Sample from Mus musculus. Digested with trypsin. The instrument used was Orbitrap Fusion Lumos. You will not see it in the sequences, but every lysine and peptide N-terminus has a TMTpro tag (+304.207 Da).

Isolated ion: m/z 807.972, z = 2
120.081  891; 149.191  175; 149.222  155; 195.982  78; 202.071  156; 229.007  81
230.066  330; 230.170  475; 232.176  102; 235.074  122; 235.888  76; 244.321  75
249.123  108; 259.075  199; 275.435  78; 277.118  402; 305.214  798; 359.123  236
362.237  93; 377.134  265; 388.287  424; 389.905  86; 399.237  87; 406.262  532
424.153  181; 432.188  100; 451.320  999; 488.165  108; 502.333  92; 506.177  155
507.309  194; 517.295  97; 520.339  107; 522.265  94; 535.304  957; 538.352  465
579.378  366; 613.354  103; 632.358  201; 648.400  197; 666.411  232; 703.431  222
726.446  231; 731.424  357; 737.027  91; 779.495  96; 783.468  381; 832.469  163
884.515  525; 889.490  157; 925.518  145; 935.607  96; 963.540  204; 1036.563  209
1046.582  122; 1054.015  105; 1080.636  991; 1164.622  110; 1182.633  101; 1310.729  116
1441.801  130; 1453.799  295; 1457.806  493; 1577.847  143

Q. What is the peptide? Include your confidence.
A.
1. TEPVTGFQK - firm

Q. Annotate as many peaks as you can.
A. 120.08 imm. F, 305.21 whole tag, 406.26 b1, 451.32 y1, 507.31 a2, 517.30 b2-18, 535.30 b2, 579.38 y2, 632.36 b3, 703.43 a4, 726.45 y3, 731.42 b4, 783.47 y4, 832.47 b5, 884.52 y5, 889.49 b6, 1036.56 b7, 1080.64 y7, 1164.62 b8

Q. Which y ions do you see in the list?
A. y1, y2, y3, y4, y5 and y7.